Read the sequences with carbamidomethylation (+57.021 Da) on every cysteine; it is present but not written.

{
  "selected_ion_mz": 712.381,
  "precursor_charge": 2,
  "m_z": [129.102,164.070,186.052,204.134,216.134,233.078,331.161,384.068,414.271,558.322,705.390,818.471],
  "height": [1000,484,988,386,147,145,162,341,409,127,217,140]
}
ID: SKDFQLFGSPLGK
Assignment confidence: 99%
Bonds covered: 7 of 12
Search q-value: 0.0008
Measured neutral mass: 1422.747 Da
Fragment matches:
m/z 129.102: y_1-H2O
m/z 204.134: y_2
m/z 216.134: b_2
m/z 331.161: b_3
m/z 414.271: y_4
m/z 558.322: y_6
m/z 705.390: y_7
m/z 818.471: y_8

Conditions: Species of origin: Rattus norvegicus. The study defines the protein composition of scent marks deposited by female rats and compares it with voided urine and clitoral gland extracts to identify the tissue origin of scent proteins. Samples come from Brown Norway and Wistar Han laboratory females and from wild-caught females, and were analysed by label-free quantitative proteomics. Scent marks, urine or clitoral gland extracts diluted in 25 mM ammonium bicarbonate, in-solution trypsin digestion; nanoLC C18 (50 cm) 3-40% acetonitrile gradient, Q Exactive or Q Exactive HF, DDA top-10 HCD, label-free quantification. Sample conditions: method: nanoLC-MS/MS, data-dependent acquisition, label-free. Cleavage enzyme: trypsin.